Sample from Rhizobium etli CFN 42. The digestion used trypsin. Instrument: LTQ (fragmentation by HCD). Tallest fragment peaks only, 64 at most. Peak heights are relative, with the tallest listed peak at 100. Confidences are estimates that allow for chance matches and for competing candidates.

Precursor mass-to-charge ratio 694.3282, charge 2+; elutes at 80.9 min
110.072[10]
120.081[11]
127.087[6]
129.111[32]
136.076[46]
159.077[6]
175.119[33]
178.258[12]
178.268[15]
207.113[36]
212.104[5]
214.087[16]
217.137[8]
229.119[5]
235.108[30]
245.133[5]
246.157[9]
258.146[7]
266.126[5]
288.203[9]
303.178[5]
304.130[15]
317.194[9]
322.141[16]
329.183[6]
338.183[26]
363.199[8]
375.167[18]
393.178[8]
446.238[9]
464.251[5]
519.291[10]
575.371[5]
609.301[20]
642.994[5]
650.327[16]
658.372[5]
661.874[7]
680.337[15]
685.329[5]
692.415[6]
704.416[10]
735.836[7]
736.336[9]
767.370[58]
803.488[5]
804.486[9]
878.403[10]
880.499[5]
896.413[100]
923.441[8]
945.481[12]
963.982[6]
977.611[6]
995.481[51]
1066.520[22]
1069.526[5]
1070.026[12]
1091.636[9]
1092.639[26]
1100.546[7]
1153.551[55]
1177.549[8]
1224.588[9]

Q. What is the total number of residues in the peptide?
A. Peptide length = 13 residues.

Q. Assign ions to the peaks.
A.
- 136.076: imm Y
- 159.077: internal-AS
- 175.119: y1
- 207.113: a2
- 229.119: internal-VE
- 235.108: b2
- 246.157: y2
- 258.146: internal-SAV
- 304.130: b3-H2O
- 317.194: y3
- 322.141: b3
- 329.183: internal-ASAV
- 375.167: b4-H2O
- 393.178: b4
- 446.238: y4
- 609.301: y5
- 680.337: y6
- 685.329: precursor-H2O 2+
- 767.370: y7
- 878.403: y8-H2O
- 896.413: y8
- 995.481: y9
- 1066.520: y10
- 1153.551: y11
- 1224.588: y12

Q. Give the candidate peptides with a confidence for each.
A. YASAVESAYEAAR (99%)

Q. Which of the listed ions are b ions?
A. b2, b3 and b4.

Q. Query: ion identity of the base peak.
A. For m/z 896.413, the assignment is y8: the last 8 residues (ESAYEAAR), charge 1+.

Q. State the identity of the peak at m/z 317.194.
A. The m/z 317.194 peak is y3, meaning the last 3 residues (AAR), charge 1+.